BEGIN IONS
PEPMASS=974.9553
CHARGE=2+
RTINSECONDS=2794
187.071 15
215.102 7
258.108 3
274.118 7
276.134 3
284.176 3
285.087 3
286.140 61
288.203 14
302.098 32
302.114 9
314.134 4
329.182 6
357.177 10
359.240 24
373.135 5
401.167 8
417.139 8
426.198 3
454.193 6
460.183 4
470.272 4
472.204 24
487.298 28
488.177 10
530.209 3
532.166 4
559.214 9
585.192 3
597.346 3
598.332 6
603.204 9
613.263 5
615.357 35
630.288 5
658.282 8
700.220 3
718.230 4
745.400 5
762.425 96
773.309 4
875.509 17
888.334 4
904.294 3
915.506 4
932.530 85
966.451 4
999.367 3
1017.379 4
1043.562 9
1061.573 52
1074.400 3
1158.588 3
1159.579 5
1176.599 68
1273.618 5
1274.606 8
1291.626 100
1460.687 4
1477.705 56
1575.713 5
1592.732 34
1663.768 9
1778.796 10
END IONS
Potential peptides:
#1 AVDADWDDEGIFQQALR (high)
Formula: C85H125N23O30
Monoisotopic mass: 1947.8963 Da
Mass error: -0.1 ppm
Share of listed intensity explained: 93%
Cleavages seen: 14 of 16
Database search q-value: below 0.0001
From protein: t-SNARE coiled-coil homology domain-containing protein (CTHT_0062890, G0SE89)
Protein positions: 219-235
Species: Chaetomium thermophilum
Neutral mass: 1947.896 Da
Stretches of unproven order: A1-V2, L16-R17
Peak annotations:
  288.203 y2
  359.240 y3
  487.298 y4
  615.357 y5
  762.425 y6
  875.509 y7
  932.530 y8
  1061.573 y9
  1176.599 y10
  1291.626 y11
  1477.705 y12
  1592.732 y13
  1663.768 y14
  1778.796 y15
  286.140 b3
  357.177 b4
  472.204 b5
  658.282 b6
  773.309 b7
  888.334 b8
  1017.379 b9
  1074.400 b10
  470.272 y4-NH3
  598.332 y5-NH3
  745.400 y6-NH3
  915.506 y8-NH3
  1043.562 y9-H2O
  1158.588 y10-H2O
  1159.579 y10-NH3
  1273.618 y11-H2O
  1274.606 y11-NH3
  1460.687 y12-NH3
  1575.713 y13-NH3
  454.193 b5-H2O
  999.367 b9-H2O
  329.182 a4
  630.288 a6
  187.071 internal DA
  215.102 internal VD
  274.118 internal DW-CO
  276.134 internal FQ
  302.098 internal DAD
  302.114 internal DW
  401.167 internal VDAD
  417.139 internal DWD
  488.177 internal DADW
  532.166 internal DWDD

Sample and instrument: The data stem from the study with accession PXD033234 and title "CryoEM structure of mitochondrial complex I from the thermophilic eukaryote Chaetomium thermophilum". Sample origin: Thermochaetoides thermophila. Sample details: material: purified mitochondrial complex I. Digest: trypsin. Fragment spectra were generated by HCD and measured on Orbitrap Fusion Lumos.